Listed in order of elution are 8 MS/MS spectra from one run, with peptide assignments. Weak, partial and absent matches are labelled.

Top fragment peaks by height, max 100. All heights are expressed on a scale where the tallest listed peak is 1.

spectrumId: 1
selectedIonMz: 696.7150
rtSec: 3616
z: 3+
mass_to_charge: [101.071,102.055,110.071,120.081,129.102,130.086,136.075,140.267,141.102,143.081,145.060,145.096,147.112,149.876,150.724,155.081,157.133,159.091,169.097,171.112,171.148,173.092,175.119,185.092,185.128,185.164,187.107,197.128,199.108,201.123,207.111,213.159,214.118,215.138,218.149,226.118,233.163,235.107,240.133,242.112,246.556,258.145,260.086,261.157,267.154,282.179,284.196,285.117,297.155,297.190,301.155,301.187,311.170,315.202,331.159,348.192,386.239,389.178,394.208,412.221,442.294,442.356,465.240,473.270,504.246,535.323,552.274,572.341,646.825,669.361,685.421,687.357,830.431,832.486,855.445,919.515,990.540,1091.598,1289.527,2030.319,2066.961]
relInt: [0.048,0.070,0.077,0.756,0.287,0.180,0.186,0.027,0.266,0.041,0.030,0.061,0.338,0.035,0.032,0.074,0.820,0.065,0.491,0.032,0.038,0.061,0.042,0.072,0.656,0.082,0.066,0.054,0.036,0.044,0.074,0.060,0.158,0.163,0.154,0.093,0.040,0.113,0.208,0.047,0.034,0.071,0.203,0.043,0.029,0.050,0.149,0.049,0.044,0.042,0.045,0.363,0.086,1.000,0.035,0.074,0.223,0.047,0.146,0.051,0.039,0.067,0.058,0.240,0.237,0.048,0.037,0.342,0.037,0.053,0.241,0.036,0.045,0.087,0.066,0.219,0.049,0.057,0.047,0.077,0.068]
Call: AIVNSTTPAAATASFIVSAPAK
Confidence: confident, 99%
Ion assignments: 315.202 = y(3)+, 157.133 = a(2)+, 120.081 = immonium F, 185.128 = b(2)+, 169.097 = internal PA, 572.341 = y(6)+, 147.112 = y(1)+, 129.102 = y(1)-H2O+, 141.102 = internal PA-CO, 685.421 = y(7)+, 473.270 = y(5)+, 386.239 = y(4)+, 919.515 = y(9)+, 240.133 = internal PAA, 130.086 = y(1)-NH3+, 214.118 = internal VN, 218.149 = y(2)+, 284.196 = b(3)+, 235.107 = internal SF, 832.486 = y(8)+, 311.170 = internal PAAA, 185.164 = internal IV-CO, 155.081 = internal AT-H2O, 207.111 = internal SF-CO, 348.192 = internal SFI, 258.145 = internal VSA, 855.445 = b(9)+, 187.107 = internal VS, 173.092 = internal AT, 145.096 = internal AT-CO, 213.159 = internal IV, 1091.598 = y(11)+, 669.361 = b(7)-H2O+, 412.221 = internal PAAAT, 201.123 = y(2)-NH3+, 261.157 = internal FI, 297.190 = y(3)-H2O+, 143.081 = internal AA, 233.163 = internal FI-CO, 687.357 = b(7)+, 199.108 = internal TP, 331.159 = internal ATAS, 171.112 = internal TP-CO

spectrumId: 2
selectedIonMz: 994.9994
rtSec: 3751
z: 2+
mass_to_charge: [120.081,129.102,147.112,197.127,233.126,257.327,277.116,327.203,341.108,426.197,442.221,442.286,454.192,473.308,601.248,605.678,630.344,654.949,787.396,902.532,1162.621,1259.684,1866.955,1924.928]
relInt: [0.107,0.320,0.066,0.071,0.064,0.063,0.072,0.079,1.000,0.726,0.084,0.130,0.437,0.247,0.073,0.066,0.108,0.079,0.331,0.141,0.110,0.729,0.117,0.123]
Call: [Gln->pyro-Glu]-QDNLFEPPYSTLQPTKK
Confidence: fairly confident, 90%
Ion assignments: 341.108 = b(3)+, 1259.684 = y(11)+, 426.197 = a(4)+, 454.192 = b(4)+, 129.102 = y(1)-H2O+, 473.308 = y(4)+, 902.532 = y(8)+, 630.344 = y(11)++, 120.081 = immonium F, 327.203 = internal PTK, 277.116 = internal FE, 147.112 = y(1)+

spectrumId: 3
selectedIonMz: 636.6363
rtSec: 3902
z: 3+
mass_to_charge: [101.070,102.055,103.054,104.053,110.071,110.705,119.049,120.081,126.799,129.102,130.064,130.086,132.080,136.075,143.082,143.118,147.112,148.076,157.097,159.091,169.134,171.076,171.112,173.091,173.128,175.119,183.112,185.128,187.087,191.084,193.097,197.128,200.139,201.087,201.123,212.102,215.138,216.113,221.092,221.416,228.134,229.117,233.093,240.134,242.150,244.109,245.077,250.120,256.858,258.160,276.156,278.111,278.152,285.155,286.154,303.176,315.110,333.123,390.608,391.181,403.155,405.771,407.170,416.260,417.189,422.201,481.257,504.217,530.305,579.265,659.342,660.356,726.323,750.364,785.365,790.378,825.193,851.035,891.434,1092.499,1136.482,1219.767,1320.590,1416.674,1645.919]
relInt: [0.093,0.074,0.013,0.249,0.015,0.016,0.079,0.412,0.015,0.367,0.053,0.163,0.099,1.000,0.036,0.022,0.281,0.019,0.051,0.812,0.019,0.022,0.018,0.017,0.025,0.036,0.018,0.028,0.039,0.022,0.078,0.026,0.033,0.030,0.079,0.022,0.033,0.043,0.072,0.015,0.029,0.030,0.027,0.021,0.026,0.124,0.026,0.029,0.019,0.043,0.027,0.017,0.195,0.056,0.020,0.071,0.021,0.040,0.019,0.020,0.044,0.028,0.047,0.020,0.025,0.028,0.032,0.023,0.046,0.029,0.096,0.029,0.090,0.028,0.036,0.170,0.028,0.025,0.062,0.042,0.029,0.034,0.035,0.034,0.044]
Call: MSNLAAEVNSTMENIGAR
Confidence: fairly confident, 90%
Ion assignments: 104.053 = immonium M, 790.378 = y(7)+, 659.342 = y(6)+, 102.055 = immonium E, 303.176 = y(3)+, 891.434 = y(8)+, 530.305 = y(5)+, 1092.499 = y(10)+, 333.123 = b(3)+, 175.119 = y(1)+, 191.084 = a(2)+, 315.110 = b(3)-H2O+, 416.260 = y(4)+, 286.154 = y(3)-NH3+

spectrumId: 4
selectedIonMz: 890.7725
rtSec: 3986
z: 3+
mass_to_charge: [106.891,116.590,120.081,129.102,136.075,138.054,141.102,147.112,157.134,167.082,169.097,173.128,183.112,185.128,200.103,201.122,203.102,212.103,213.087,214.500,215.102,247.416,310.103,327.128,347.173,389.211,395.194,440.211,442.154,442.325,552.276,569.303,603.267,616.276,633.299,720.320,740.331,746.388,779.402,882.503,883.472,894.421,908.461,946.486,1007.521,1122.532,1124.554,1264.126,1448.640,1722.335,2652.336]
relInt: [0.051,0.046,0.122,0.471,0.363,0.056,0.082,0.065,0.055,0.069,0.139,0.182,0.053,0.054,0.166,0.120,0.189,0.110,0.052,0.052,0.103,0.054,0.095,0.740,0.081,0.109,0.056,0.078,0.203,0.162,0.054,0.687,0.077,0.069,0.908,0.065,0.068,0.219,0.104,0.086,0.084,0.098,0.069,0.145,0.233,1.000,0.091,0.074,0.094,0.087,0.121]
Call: VDEPREPALDPNDLYSILPM[Oxidation]NQK
Confidence: fairly confident, 90%
Ion assignments: 1122.532 = b(10)+, 633.299 = y(5)+, 327.128 = internal DPN, 569.303 = y(5)-CH4SO+, 129.102 = y(1)-H2O+, 136.075 = immonium Y, 1007.521 = b(9)+, 746.388 = y(6)+, 442.154 = internal DPND, 946.486 = y(8)+, 389.211 = y(3)+, 215.102 = b(2)+, 894.421 = b(8)+, 1448.640 = b(13)+, 882.503 = y(8)-CH4SO+, 440.211 = internal LDPN, 616.276 = y(5)-NH3+, 147.112 = y(1)+

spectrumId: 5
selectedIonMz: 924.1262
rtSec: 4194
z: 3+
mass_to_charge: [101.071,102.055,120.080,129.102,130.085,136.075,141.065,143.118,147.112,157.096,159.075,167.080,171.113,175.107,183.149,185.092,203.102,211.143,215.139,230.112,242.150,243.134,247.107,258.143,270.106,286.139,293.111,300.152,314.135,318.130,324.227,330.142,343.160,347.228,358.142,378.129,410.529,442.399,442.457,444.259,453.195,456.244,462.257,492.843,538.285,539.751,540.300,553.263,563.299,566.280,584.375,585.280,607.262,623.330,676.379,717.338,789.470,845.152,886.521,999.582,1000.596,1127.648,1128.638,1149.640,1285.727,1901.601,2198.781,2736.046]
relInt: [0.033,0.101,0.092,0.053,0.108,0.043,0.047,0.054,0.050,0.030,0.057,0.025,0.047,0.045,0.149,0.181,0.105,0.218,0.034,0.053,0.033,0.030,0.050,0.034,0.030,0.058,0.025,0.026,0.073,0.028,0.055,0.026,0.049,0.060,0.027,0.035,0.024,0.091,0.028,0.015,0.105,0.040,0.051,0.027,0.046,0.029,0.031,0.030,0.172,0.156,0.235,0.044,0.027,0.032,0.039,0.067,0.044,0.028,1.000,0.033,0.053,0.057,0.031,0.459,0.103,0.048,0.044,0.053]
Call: TTESGLQYEVM[Oxidation]TEGTGAIPLITDTVK
Confidence: fairly confident, 90%
Ion assignments: 886.521 = y(8)+, 211.143 = internal IP, 185.092 = b(2)-H2O+, 563.299 = y(5)+, 183.149 = internal IP-CO, 130.085 = y(1)-NH3+, 203.102 = b(2)+, 1285.727 = y(13)+, 102.055 = immonium E, 314.135 = b(3)-H2O+, 717.338 = b(7)+, 347.228 = y(3)+, 159.075 = internal GT, 1127.648 = y(11)+, 324.227 = internal IPL, 143.118 = internal GL-CO, 230.112 = internal TGA, 129.102 = y(1)-H2O+, 462.257 = y(4)+, 147.112 = y(1)+, 141.065 = internal GT-H2O, 171.113 = internal GL, 175.107 = a(2)+, 789.470 = y(7)+, 136.075 = immonium Y, 676.379 = y(6)+, 378.129 = internal M[Oxidation]TE, 258.143 = internal SGL, 215.139 = internal IT, 242.150 = internal LQ, 101.071 = immonium Q, 540.300 = internal PLITD, 318.130 = internal TES, 293.111 = internal YE

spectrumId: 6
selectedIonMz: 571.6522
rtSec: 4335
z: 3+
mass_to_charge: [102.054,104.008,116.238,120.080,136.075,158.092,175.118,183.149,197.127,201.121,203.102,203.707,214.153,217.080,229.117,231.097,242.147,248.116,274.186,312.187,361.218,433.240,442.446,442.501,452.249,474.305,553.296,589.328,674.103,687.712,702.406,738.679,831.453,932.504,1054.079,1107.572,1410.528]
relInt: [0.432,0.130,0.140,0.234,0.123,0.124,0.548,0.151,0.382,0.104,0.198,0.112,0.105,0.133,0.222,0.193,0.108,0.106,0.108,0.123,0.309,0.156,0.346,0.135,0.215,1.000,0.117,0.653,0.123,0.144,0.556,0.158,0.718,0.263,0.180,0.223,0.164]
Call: QLLDTPITELDLSVR
Confidence: confident, 99%
Ion assignments: 474.305 = y(4)+, 831.453 = y(7)+, 589.328 = y(5)+, 702.406 = y(6)+, 175.118 = y(1)+, 102.054 = immonium E, 361.218 = y(3)+, 932.504 = y(8)+, 1107.572 = b(10)-NH3+, 229.117 = internal LD, 452.249 = b(4)-H2O+, 203.102 = internal TE-CO, 231.097 = internal TE, 217.080 = internal DT, 158.092 = y(1)-NH3+, 553.296 = b(5)-H2O+, 274.186 = y(2)+, 242.147 = b(2)+, 214.153 = a(2)+, 201.121 = internal LS

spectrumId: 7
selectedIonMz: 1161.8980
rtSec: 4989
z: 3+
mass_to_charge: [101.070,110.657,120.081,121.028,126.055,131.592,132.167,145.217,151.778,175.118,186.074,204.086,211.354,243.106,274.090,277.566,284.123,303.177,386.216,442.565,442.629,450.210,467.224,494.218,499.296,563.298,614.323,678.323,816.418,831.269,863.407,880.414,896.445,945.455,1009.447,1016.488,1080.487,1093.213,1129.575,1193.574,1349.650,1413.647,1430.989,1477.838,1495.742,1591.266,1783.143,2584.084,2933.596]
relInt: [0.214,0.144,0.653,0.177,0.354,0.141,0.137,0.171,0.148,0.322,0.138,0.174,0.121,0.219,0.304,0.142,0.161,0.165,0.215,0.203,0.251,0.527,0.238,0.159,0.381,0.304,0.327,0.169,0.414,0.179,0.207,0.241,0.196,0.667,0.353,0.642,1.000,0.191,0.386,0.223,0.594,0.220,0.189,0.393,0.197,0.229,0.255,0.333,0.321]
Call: GLNQAGQNIQNGVSFIQATEGYLAETTDIM[Oxidation]QR
Confidence: fairly confident, 90%
Ion assignments: 1080.487 = y(9)+, 945.455 = y(8)-CH4SO+, 120.081 = immonium F, 1016.488 = y(9)-CH4SO+, 450.210 = y(3)+, 816.418 = y(7)-CH4SO+, 1129.575 = y(10)-CH4SO+, 499.296 = y(4)-CH4SO+, 1009.447 = y(8)+, 614.323 = y(5)-CH4SO+, 175.118 = y(1)+, 563.298 = y(4)+, 880.414 = y(7)+, 467.224 = b(5)-NH3+, 1591.266 = y(29)-H2O++, 1193.574 = y(10)+, 1413.647 = y(12)+, 101.070 = immonium Q, 863.407 = y(7)-NH3+, 896.445 = b(9)+, 678.323 = y(5)+, 303.177 = y(2)+

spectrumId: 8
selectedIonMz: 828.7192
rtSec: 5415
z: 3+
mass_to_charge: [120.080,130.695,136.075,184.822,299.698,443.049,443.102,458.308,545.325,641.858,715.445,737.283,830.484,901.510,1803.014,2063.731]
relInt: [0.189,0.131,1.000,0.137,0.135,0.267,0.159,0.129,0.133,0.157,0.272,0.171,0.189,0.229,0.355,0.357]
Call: MYDM[Oxidation]ESFYQATSIADAVSALVR
Confidence: doubtful, 35%
Other candidates: M[Oxidation]YDMESFYQATSIADAVSALVR - doubtful, 20%
Localization is not certain.
Ion assignments (first sequence): 136.075 = immonium Y, 715.445 = y(7)+, 901.510 = y(9)+, 830.484 = y(8)+, 120.080 = immonium F, 458.308 = y(4)+

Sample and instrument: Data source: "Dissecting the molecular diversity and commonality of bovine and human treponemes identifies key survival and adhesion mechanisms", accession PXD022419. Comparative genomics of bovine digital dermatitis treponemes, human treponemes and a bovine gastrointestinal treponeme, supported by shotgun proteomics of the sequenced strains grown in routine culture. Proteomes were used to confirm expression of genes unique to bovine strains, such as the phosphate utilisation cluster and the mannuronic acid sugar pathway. The protease used was trypsin. Instrument for these spectra: Q Exactive.